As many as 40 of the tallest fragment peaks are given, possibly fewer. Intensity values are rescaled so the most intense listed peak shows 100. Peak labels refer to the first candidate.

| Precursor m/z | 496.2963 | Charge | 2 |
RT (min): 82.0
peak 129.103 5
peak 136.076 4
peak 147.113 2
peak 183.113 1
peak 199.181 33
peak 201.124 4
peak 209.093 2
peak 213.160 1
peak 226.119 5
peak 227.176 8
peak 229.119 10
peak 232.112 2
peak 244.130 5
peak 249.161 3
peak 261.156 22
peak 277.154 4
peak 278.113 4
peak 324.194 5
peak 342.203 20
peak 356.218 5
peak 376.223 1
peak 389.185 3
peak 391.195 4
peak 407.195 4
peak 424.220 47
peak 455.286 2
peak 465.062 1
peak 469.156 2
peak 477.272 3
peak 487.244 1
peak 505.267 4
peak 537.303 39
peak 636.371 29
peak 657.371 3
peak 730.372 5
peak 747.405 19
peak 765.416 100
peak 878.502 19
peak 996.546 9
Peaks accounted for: y(1) at 147.11; y(2) at 261.16; y(3) at 424.22; y(4) at 537.30; y(5) at 636.37; y(6) at 765.42; y(7) at 878.50; b(2) at 227.18; b(3) at 356.22; b(4) at 455.29; y(1)-18 at 129.10; y(2)-17 at 244.13; y(3)-17 at 407.20; y(6)-18 at 747.41; a(2) at 199.18; EV-28 internal at 201.12; VL internal at 213.16; EV internal at 229.12; LY-28 internal at 249.16; LY internal at 277.15; YN internal at 278.11; IEV-18 internal at 324.19; IEV internal at 342.20; VLY internal at 376.22; LYN internal at 391.20; EVLY internal at 505.27; Y immonium at 136.08
Peptide: LIEVLYNK
Reliability: very strong
Alternatives: none
Modified residues: none; Chemical formula: C47H78N10O13; Calculated mass: 990.5750 Da; Error: +3.1 ppm; Cleavages seen: 7 of 7; Protein: DJ-1 family protein (BN1205_031580, B9PZH8); Location: 235-242; Stretches of unproven order: none

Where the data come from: The study covers Homo sapiens and Toxoplasma gondii RH. Protease for the digest: trypsin. The peptides were measured on Q Exactive HF.